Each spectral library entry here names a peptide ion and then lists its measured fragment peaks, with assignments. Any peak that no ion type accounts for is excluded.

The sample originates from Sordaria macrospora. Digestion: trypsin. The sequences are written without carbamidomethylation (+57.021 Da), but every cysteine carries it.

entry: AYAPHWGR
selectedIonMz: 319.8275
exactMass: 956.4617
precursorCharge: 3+
mz_values: [70.065, 110.072, 136.076, 141.102, 159.091, 169.097, 175.119, 207.112, 232.141, 235.118, 278.142, 418.218, 555.277, 652.335]
intensity_values: [38, 37, 100, 5, 5, 3, 13, 63, 13, 18, 31, 61, 37, 67]
ion: ["imm. P", "imm. H", "imm. Y", "int. AP-28", "imm. W", "int. AP", "y1", "a2", "y2", "int. PH", "y4^2", "y3", "y4", "y5"]
Estimated confidence: almost certain, 98%

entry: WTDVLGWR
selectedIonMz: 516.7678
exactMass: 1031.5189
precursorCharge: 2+
mz_values: [72.080, 86.097, 159.092, 175.119, 216.113, 244.108, 260.140, 288.133, 316.151, 344.171, 361.199, 385.151, 401.192, 403.162, 418.219, 508.252, 514.275, 531.304, 630.372, 728.378, 745.400, 828.436, 846.450]
intensity_values: [14, 12, 100, 18, 8, 5, 13, 11, 3, 4, 5, 3, 7, 7, 50, 2, 4, 51, 44, 1, 77, 2, 45]
ion: ["imm. V", "imm. L/I", "imm. W", "y1", "int. GW-28", "int. GW", "a2", "b2", "int. TDV", "y2-17", "y2", "b3-18", "y3-17", "b3", "y3", "p-17^2", "y4-17", "y4", "y5", "y6-17", "y6", "y7-18", "y7"]
Estimated confidence: almost certain, 99%